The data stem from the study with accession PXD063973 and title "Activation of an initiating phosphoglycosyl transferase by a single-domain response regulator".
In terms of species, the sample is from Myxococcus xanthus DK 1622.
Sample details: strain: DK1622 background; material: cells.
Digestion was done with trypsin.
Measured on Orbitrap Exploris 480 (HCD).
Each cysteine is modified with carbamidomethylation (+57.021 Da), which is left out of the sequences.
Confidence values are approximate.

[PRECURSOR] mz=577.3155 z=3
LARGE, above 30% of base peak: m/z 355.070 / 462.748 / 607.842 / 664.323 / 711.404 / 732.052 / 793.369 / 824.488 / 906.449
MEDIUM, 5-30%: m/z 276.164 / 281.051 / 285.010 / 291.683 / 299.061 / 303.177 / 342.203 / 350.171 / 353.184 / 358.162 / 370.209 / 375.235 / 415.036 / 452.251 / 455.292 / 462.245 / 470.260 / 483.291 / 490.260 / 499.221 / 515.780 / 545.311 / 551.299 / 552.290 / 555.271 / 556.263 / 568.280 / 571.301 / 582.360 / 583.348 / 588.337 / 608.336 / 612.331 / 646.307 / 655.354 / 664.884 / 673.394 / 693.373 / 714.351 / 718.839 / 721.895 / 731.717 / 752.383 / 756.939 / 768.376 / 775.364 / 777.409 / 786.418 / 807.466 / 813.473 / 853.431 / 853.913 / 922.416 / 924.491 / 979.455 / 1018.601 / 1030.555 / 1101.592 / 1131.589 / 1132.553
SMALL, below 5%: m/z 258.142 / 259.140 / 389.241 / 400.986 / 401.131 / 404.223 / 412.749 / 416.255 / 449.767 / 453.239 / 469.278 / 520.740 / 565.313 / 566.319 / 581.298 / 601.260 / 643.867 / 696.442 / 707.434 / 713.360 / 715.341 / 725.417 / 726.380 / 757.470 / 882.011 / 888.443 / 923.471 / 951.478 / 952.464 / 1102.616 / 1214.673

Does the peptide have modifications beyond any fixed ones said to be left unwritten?
None.

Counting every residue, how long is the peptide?
15 residues long.

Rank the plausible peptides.
LQQIVEILESSDVTR (99%)

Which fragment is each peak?
793.369 y7 | 664.323 y6 | 711.404 b6 | 824.488 b7 | 906.449 y8 | 775.364 y7-H2O | 375.235 y3 | 370.209 b3 | 483.291 b4 | 490.260 y4 | 276.164 y2 | 342.203 internal IVE | 582.360 b5 | 807.466 b7-NH3 | 470.260 internal QIVE | 646.307 y6-H2O | 353.184 b3-NH3 | 888.443 y8-H2O | 259.140 y2-NH3 | 469.278 internal QQIV